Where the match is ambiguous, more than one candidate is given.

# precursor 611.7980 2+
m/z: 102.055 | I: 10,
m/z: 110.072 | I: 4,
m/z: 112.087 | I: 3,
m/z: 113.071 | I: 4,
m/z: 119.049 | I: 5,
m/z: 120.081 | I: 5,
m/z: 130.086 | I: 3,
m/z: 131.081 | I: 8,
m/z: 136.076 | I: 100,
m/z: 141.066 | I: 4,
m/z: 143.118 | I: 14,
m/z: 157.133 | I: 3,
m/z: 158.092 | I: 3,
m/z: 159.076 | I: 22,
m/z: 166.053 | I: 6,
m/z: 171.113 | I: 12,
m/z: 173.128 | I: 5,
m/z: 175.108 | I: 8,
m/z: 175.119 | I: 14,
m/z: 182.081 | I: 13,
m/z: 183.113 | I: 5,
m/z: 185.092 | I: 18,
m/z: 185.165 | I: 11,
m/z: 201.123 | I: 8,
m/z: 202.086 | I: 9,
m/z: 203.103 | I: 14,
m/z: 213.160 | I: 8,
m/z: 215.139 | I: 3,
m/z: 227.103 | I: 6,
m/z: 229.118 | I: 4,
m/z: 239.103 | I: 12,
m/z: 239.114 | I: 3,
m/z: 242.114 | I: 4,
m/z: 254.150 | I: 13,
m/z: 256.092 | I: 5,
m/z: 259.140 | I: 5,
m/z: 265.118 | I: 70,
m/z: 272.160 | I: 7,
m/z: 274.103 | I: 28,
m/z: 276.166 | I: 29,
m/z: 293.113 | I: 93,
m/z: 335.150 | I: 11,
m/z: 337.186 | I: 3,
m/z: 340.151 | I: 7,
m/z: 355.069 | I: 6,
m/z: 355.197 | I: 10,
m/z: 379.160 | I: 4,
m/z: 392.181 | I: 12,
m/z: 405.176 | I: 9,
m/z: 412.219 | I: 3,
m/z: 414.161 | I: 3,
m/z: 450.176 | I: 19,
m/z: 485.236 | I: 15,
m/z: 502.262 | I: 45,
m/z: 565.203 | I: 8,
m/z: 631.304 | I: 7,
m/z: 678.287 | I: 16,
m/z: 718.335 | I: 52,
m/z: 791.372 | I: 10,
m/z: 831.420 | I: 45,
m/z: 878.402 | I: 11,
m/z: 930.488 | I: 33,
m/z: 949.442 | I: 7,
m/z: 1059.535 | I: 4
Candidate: YEVLSEPETR
Confidence: good
PTMs: none
Calculated monoisotopic mass: 1221.5877 Da
Share of listed intensity explained: 62%
Bonds covered: 8 of 9
Precursor neutral mass: 1221.581 Da
Cleavage: one end was not made by the enzyme
Peak identities: [(102.055, "imm E"), (112.087, "imm R-NH3"), (136.076, "imm Y"), (158.092, "y_1-NH3"), (173.128, "LS-CO internal"), (175.119, "y_1"), (183.113, "LS-H2O internal"), (185.165, "VL-CO internal"), (201.123, "LS internal"), (213.160, "VL internal"), (227.103, "EP internal"), (229.118, "EV internal"), (259.140, "y_2-NH3"), (265.118, "a_2"), (276.166, "y_2"), (293.113, "b_2"), (392.181, "b_3"), (485.236, "y_4-NH3"), (502.262, "y_4"), (631.304, "y_5"), (718.335, "y_6"), (831.420, "y_7"), (930.488, "y_8"), (1059.535, "y_9")]

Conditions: Species sampled: Synechococcus elongatus PCC 7942 = FACHB-805. The sample: strain: PCC 7942; material: isolated thylakoid membranes; genotype: wild type; medium: BG11; treatment: growth light (40 µmol photons m-2 s-1); time: 14 days. The proteins had been digested by trypsin. The instrument used was Q Exactive.